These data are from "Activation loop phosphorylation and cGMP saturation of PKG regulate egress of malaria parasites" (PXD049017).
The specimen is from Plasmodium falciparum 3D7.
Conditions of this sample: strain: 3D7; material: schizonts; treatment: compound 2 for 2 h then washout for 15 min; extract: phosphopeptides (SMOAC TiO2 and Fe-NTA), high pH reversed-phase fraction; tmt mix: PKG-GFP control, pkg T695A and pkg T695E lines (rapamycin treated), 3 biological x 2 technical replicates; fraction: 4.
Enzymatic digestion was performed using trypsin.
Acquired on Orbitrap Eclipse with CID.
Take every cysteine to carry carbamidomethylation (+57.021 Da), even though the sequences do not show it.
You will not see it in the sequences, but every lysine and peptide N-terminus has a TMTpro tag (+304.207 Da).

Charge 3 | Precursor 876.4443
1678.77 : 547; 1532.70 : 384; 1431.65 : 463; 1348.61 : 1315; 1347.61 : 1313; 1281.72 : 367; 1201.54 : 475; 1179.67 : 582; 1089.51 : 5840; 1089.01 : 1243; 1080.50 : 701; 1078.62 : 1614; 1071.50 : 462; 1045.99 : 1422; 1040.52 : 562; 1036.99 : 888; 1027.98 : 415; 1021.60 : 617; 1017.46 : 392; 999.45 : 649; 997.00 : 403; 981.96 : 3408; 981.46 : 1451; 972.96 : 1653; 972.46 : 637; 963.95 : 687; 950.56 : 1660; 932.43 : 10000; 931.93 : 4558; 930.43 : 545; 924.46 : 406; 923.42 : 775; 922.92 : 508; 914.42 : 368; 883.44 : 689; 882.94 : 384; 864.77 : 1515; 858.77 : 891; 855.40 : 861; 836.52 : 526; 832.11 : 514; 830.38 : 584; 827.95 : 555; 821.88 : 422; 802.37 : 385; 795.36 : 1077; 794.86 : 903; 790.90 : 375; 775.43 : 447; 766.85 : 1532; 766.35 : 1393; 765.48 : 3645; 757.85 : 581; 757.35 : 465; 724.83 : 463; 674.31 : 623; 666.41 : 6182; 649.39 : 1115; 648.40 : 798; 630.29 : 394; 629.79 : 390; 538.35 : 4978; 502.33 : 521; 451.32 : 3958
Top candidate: GAST(+79.97)TAGSTTGATTGANAVQSK [tentative, 45%] or GAS(+79.97)TTAGSTTGATTGANAVQSK [speculative, 35%] or GASTT(+79.97)AGSTTGATTGANAVQSK [speculative, 15%]
Taxon: Plasmodium falciparum | Neutral mass: 2626.311 Da
Fragment ions, assuming the first:
1678.77 : 547 = unassigned; 1532.70 : 384 = unassigned; 1431.65 : 463 = unassigned; 1348.61 : 1315 = b12 isotope; 1347.61 : 1313 = b12; 1281.72 : 367 = unassigned; 1201.54 : 475 = b10-H2O; 1179.67 : 582 = y9; 1089.51 : 5840 = y20-NH3 2+; 1089.01 : 1243 = unassigned; 1080.50 : 701 = unassigned; 1078.62 : 1614 = y8; 1071.50 : 462 = unassigned; 1045.99 : 1422 = unassigned; 1040.52 : 562 = unassigned; 1036.99 : 888 = unassigned; 1027.98 : 415 = unassigned; 1021.60 : 617 = y7; 1017.46 : 392 = b8; 999.45 : 649 = b8-H2O; 997.00 : 403 = unassigned; 981.96 : 3408 = unassigned; 981.46 : 1451 = unassigned; 972.96 : 1653 = unassigned; 972.46 : 637 = unassigned; 963.95 : 687 = unassigned; 950.56 : 1660 = y6; 932.43 : 10000 = unassigned; 931.93 : 4558 = unassigned; 930.43 : 545 = b7; 924.46 : 406 = unassigned; 923.42 : 775 = unassigned; 922.92 : 508 = unassigned; 914.42 : 368 = unassigned; 883.44 : 689 = unassigned; 882.94 : 384 = unassigned; 864.77 : 1515 = unassigned; 858.77 : 891 = unassigned; 855.40 : 861 = b6-H2O; 836.52 : 526 = y5; 832.11 : 514 = unassigned; 830.38 : 584 = unassigned; 827.95 : 555 = unassigned; 821.88 : 422 = unassigned; 802.37 : 385 = b5; 795.36 : 1077 = unassigned; 794.86 : 903 = unassigned; 790.90 : 375 = unassigned; 775.43 : 447 = b6-H3PO4; 766.85 : 1532 = unassigned; 766.35 : 1393 = unassigned; 765.48 : 3645 = y4; 757.85 : 581 = unassigned; 757.35 : 465 = unassigned; 724.83 : 463 = unassigned; 674.31 : 623 = unassigned; 666.41 : 6182 = y3; 649.39 : 1115 = y3-NH3; 648.40 : 798 = y3-H2O; 630.29 : 394 = unassigned; 629.79 : 390 = unassigned; 538.35 : 4978 = y2; 502.33 : 521 = unassigned; 451.32 : 3958 = y1